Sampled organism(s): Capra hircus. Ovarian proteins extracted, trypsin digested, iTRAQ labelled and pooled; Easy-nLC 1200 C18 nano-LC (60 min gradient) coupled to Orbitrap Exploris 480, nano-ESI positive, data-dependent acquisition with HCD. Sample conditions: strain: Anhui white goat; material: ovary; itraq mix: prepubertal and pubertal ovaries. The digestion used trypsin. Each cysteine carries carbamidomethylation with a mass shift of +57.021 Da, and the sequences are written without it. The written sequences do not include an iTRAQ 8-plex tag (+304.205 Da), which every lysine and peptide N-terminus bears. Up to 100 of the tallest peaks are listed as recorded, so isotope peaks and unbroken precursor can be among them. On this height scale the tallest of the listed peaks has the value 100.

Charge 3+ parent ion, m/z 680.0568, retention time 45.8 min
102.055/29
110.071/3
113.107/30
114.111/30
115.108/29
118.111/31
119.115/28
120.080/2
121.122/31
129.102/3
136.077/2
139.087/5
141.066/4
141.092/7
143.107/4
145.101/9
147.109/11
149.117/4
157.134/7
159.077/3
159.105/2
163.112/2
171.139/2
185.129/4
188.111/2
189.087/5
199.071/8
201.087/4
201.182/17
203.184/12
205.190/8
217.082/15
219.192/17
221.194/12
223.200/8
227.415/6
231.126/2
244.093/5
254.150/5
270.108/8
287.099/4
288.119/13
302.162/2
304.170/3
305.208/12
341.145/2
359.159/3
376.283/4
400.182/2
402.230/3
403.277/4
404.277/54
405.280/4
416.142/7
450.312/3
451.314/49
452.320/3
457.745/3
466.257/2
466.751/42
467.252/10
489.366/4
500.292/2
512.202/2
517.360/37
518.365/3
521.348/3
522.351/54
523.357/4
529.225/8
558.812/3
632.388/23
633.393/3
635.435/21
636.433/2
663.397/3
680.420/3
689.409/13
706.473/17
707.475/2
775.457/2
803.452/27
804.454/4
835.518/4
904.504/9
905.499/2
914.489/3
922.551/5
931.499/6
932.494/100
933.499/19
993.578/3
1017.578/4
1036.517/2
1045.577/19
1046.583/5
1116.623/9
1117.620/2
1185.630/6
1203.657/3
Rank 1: VLN(+0.98)GNELASEALAK
ID confidence: 0.99
Fragment assignments: 102.055: imm. E, 113.107: reporter ion, 114.111: reporter ion, 115.108: reporter ion, 118.111: reporter ion, 119.115: reporter ion, 121.122: reporter ion, 141.066: internal AS-H2O, 157.134: internal LA-CO, 159.077: internal AS, 185.129: internal LA, 189.087: internal SE-CO, 199.071: internal SE-H2O, 201.087: internal EA, 217.082: internal SE, 244.093: internal NE, 270.108: internal ASE-H2O, 287.099: internal N(+0.98)GN, 288.119: internal ASE, 305.208: cleaved tag, 376.283: a1, 400.182: internal LN(+0.98)GN, 404.277: b1, 405.280: b1 M+1, 451.314: y1, 452.320: y1 M+1, 489.366: a2, 517.360: b2, 518.365: b2 M+1, 522.351: y2, 523.357: y2 M+1, 632.388: b3, 633.393: b3 M+1, 635.435: y3, 636.433: y3 M+1, 689.409: b4, 706.473: y4, 707.475: y4 M+1, 775.457: a5, 803.452: b5, 804.454: b5 M+1, 835.518: y5, 904.504: a6, 905.499: a6 M+1, 914.489: b6-H2O, 922.551: y6, 932.494: b6, 933.499: b6 M+1, 993.578: y7, 1017.578: a7, 1045.577: b7, 1046.583: b7 M+1, 1116.623: b8, 1117.620: b8 M+1, 1185.630: b9-H2O, 1203.657: b9